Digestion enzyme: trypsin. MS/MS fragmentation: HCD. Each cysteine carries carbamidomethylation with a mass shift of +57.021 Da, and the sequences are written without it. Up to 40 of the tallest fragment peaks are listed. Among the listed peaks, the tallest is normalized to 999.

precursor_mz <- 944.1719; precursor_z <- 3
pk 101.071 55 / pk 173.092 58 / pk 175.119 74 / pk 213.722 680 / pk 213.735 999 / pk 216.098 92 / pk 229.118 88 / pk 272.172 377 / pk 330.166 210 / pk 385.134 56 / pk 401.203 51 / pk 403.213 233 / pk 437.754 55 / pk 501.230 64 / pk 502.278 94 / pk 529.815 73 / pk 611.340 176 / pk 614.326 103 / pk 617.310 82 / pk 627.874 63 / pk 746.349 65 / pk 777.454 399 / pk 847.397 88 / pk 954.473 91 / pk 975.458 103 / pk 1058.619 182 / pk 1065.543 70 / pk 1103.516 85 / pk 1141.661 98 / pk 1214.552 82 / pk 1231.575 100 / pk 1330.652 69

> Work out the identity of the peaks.
y1 +R = 175.119, y2 +P = 272.172, y3 +M = 403.213, y4 +V = 502.278, y5 +D = 617.310, y6 +E = 746.349, y7 +T = 847.397, y8 +Q = 975.458, y9 +Q = 1103.516, y10 +Q = 1231.575, y11 +V = 1330.652, b8 = 777.454, b11 +PIA = 1058.619, y10-NH3 = 1214.552, b12-H2O = 1141.661, internal AT = 173.092, internal ID = 229.118, internal TID = 330.166, internal ATID = 401.203, internal PIATID = 611.340, imm Q = 101.071

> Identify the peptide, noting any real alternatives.
IPVPSSPVPIATIDLVQQQTEDVMPR
Probability: 99%

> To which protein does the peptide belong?
Major facilitator superfamily domain-containing protein 6 (MFSD6, Q6ZSS7, Homo sapiens), residues 639 to 664.